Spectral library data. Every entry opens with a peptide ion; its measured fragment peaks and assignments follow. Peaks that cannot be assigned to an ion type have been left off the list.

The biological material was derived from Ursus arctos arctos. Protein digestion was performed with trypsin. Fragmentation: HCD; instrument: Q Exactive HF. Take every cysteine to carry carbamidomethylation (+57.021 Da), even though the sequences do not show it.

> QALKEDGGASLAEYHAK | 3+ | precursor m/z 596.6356
129.102 179 y1-H2O
136.076 55 immonium Y
147.113 44 y1
172.108 59 a2
182.093 79 b2-H2O
200.103 61 b2
201.123 86 y2-NH3
209.104 104 int HA
218.150 99 y2
295.176 47 b3-H2O
301.130 94 int YH
313.187 49 b3
355.209 240 y3
359.679 61 y6^2+
372.166 54 int YHA
416.221 37 y7^2+
430.169 101 int EYH
470.230 95 b10-H2O^2+
501.209 198 int AEYH
518.272 325 y4
553.299 69 b5-NH3
590.632 38 prec-H2O^3+
629.305 72 y5-H2O
647.315 341 y5
667.341 40 b6-H2O
668.328 62 b6-NH3
700.342 49 y6-H2O
701.330 55 y6-NH3
718.352 999 y6
738.361 55 y14^2+
781.383 48 b8-H2O
782.369 117 b8-NH3
794.902 43 y15^2+
831.436 240 y7
852.419 73 b9-H2O
853.411 88 b9-NH3
870.435 46 b9
918.469 217 y8
939.455 125 b10-H2O
940.445 105 b10-NH3
957.463 76 b10
ID confidence: 99%